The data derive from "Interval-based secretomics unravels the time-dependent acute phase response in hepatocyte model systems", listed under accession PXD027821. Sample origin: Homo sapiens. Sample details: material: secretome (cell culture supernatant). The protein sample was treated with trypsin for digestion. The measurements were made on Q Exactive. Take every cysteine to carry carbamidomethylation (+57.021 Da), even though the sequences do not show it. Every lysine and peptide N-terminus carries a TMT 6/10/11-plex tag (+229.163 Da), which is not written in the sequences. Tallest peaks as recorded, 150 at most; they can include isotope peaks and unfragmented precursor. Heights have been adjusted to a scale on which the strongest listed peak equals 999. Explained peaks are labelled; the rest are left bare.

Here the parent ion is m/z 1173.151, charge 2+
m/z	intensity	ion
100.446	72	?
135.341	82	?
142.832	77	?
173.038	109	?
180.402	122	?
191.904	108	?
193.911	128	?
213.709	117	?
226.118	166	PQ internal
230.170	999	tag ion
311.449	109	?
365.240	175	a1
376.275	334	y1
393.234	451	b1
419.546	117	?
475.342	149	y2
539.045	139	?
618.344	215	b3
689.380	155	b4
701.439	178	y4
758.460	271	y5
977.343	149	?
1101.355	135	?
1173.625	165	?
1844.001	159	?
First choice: YPQAPVIMGNTSVGPEVK (probable)
Modified residues: only the fixed ones; Chemical formula: C100[13C]8H175N23[15N]2O30S; Calculated monoisotopic mass: 2344.2866 Da; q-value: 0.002; From protein: Aldehyde oxidase (AOX1, Q06278); Residues: 259-276; Protein's organism: Homo sapiens